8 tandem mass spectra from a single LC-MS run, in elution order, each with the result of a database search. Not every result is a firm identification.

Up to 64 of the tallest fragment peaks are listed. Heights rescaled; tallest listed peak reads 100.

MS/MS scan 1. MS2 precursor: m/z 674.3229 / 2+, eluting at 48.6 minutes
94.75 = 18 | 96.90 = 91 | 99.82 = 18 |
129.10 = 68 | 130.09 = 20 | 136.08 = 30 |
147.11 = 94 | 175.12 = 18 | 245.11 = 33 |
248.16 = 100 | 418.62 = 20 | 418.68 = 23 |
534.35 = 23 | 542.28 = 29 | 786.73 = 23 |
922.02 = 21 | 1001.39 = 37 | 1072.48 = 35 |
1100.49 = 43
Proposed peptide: unknown

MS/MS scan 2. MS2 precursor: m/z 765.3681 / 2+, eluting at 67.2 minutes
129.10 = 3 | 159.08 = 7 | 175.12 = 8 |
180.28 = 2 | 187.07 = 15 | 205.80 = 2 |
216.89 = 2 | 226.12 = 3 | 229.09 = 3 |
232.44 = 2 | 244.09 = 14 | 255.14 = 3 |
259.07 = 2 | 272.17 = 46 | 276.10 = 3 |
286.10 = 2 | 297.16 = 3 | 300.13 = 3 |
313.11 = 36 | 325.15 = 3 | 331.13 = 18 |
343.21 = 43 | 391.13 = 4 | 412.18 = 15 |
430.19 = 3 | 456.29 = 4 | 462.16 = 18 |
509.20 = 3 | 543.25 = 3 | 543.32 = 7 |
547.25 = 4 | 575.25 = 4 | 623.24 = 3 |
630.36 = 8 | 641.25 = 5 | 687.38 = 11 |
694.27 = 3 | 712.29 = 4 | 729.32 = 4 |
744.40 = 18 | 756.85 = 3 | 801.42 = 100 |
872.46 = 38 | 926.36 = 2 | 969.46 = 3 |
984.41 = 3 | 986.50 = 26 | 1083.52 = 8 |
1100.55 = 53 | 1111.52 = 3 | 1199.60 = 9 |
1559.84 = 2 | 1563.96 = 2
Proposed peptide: unidentified

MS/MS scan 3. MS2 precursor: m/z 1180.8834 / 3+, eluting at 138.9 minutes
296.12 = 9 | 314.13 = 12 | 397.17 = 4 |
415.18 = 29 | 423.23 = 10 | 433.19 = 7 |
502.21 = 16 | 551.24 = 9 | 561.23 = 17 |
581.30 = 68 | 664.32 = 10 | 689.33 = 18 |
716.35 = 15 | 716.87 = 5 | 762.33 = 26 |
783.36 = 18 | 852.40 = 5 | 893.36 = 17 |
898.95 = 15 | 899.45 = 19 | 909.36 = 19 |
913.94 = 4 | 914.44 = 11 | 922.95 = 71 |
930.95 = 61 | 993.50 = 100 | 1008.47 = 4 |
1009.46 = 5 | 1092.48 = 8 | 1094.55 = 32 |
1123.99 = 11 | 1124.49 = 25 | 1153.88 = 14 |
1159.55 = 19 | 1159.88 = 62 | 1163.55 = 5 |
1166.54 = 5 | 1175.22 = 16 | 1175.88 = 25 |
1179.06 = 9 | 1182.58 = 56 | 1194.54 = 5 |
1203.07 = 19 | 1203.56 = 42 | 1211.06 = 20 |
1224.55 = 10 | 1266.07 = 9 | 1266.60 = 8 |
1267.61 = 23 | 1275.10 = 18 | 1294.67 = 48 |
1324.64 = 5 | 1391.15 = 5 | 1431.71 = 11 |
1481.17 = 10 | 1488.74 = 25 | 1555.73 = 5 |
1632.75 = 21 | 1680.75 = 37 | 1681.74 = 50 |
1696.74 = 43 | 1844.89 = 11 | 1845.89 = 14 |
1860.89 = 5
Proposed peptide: (ac)-TTSTSNQMVKPYQGDPQM(ox)GHLSTPISDSAFTR, fairly confident
What each peak is: 314.13: b3-H2O, 415.18: b4-H2O, 423.23: y3, 433.19: b4, 502.21: b5-H2O, 561.23: internal PYQGD, 581.30: y5, 762.33: b7, 783.36: y7, 893.36: b8, 898.95: y17-CH4SO(2+), 899.45: y17-CH4SO(2+) isotope, 930.95: y17(2+), 993.50: y9, 1008.47: y19-NH3(2+), 1094.55: y10, 1123.99: b20(2+), 1124.49: b20(2+) isotope, 1159.55: precursor-CH4SO(3+), 1159.88: precursor-CH4SO(3+) isotope, 1179.06: y22-CH4SO(2+), 1211.06: y22(2+), 1266.07: b23-NH3(2+), 1266.60: y23-NH3(2+), 1275.10: y23(2+), 1294.67: y12, 1324.64: y24(2+), 1431.71: y13, 1488.74: y14, 1680.75: b15, 1681.74: b15 isotope, 1860.89: y17

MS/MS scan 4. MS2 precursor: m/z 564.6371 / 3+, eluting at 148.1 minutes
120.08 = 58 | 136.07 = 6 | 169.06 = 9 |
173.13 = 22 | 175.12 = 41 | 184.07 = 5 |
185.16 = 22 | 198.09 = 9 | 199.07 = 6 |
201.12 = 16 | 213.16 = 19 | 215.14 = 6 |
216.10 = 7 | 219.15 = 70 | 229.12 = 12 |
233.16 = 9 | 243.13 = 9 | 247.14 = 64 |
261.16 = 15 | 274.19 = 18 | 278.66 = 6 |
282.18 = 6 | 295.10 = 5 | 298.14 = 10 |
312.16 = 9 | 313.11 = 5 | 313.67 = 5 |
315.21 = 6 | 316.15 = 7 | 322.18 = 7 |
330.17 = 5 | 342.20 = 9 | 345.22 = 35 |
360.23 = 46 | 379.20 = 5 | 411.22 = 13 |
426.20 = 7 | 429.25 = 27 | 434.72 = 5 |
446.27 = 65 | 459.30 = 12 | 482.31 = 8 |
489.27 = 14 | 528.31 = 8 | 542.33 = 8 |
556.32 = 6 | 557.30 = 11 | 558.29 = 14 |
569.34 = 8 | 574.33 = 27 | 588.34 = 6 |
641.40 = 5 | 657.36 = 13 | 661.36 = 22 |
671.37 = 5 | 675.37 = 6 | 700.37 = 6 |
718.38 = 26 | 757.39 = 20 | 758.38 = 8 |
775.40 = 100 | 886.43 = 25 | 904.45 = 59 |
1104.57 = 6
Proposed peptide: unknown

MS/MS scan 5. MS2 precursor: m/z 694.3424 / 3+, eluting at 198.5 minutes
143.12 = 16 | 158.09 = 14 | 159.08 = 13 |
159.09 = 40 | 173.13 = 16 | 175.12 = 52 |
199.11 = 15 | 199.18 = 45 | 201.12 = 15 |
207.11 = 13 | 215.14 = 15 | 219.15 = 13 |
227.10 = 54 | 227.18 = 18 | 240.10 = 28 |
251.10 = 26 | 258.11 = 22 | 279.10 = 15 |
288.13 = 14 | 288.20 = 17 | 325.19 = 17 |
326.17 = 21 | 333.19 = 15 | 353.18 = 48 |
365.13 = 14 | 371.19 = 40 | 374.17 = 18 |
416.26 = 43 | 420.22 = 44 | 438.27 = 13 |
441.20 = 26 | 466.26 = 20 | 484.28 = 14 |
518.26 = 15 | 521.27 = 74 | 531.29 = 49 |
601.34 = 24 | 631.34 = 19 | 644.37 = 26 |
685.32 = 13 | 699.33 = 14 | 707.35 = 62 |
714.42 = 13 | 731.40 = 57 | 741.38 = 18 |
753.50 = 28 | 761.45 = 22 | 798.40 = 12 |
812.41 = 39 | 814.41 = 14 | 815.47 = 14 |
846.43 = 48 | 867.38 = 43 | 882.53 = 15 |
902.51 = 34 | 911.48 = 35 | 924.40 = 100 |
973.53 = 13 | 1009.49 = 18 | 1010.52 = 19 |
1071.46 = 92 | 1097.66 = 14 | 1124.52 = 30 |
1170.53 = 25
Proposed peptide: LIDQDGVAVVFGC(cam)WTSASR, confident
What each peak is: 158.09: y1-NH3, 159.09: immonium W, 175.12: y1, 199.18: a2, 227.18: b2, 333.19: y3, 365.13: internal FGC(cam), 420.22: y4, 521.27: y5, 707.35: y6, 741.38: b7, 812.41: b8, 867.38: y7, 911.48: b9, 924.40: y8, 1071.46: y9, 1170.53: y10

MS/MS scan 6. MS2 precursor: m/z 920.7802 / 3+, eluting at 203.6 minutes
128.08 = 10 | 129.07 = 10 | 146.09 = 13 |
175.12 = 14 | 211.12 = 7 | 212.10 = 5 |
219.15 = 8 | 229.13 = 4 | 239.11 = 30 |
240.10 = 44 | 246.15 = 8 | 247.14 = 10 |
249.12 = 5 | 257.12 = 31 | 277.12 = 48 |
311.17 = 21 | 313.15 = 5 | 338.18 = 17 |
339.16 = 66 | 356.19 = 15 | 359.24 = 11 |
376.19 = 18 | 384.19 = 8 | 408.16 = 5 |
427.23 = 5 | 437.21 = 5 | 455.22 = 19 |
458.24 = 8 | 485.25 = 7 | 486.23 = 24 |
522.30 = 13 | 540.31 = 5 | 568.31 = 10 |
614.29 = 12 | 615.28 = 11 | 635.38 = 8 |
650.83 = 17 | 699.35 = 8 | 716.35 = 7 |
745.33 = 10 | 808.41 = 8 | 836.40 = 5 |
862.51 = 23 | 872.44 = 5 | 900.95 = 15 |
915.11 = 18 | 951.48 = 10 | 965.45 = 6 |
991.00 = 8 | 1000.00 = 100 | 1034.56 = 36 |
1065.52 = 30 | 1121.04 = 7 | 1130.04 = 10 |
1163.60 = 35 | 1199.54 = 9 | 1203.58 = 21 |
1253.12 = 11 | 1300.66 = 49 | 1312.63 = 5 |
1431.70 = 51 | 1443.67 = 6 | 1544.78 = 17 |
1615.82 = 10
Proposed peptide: (pyro)-QQVFEM(ox)PTGGAAIMHEGDNLLYLAR, confident
What each peak is: 129.07: internal GA, 175.12: y1, 212.10: a2, 219.15: internal VF-CO, 229.13: y2-NH3, 240.10: b2, 246.15: y2, 247.14: internal VF, 249.12: internal FE-CO, 257.12: internal GGAA, 277.12: internal FE, 311.17: a3, 313.15: internal PTGG, 339.16: b3, 359.24: y3, 376.19: internal VFE, 384.19: internal PTGGA, 455.22: internal PTGGAA, 458.24: a4, 486.23: b4, 522.30: y4, 615.28: b5, 635.38: y5, 650.83: y11(2+), 716.35: y12(2+), 808.41: y14(2+), 862.51: y7, 872.44: y16(2+), 900.95: y17(2+), 951.48: y18(2+), 991.00: y19-H2O(2+), 1000.00: y19(2+), 1034.56: y9, 1163.60: y10, 1300.66: y11, 1431.70: y12, 1544.78: y13, 1615.82: y14

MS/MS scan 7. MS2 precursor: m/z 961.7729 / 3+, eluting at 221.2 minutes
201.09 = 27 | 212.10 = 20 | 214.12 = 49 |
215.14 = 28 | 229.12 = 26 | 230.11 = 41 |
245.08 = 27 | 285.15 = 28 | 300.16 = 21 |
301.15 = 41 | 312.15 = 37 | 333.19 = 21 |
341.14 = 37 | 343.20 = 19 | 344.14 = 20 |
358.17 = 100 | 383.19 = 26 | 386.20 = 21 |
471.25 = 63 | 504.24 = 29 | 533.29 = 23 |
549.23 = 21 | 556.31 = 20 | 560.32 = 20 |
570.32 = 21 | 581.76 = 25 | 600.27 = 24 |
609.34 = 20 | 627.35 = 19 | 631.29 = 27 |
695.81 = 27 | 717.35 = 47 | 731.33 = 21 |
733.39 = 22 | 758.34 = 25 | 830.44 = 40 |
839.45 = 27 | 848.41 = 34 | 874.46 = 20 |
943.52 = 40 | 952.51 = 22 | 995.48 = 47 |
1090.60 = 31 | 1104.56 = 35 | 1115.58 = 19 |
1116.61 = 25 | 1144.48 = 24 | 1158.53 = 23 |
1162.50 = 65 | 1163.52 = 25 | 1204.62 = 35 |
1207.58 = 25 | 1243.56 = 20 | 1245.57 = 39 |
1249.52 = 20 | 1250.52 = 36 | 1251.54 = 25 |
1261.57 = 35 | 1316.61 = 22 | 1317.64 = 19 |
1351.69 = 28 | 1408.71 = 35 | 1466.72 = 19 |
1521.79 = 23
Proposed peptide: no reliable match

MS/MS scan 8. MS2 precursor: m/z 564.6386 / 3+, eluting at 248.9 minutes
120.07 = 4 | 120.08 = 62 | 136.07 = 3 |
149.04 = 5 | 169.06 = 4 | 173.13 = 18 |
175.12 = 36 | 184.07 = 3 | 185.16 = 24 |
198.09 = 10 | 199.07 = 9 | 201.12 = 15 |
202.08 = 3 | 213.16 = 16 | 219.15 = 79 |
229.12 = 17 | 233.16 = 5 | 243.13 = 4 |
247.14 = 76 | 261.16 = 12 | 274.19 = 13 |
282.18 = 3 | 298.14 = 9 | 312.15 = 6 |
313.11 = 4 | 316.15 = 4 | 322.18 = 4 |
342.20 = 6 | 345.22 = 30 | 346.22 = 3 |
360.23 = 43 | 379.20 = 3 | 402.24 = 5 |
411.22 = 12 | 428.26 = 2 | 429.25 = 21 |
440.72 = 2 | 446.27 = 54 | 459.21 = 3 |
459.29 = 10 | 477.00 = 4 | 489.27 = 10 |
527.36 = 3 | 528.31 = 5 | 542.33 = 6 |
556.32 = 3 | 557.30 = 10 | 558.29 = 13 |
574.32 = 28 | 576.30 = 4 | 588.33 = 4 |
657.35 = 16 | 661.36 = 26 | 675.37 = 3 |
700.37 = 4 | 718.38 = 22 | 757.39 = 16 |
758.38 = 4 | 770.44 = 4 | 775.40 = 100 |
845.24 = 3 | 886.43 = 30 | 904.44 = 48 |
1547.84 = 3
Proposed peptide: no confident match

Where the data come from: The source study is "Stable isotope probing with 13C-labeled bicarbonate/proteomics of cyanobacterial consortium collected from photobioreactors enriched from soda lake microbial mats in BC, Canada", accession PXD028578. The sample was obtained from Phormidium sp. OSCR. Stable isotope probing with 13C-bicarbonate combined with metaproteomics was used to follow carbon transfer from the cyanobacterium Candidatus Phormidium alkaliphilum to heterotrophic members of an alkaliphilic soda-lake consortium. Cultures from a stirred photobioreactor received 2% 13C bicarbonate under a 16:8 h light:dark cycle. Samples were taken initially and at the end of each day and night over two days. Experimental condition: material: cell pellet; treatment: 13C-bicarbonate (2% 13C); setting: stirred photobioreactor, 16:8 h light:dark. Peptides were generated by digestion with trypsin. The mass spectrometer used was Q Exactive, with HCD as the fragmentation method.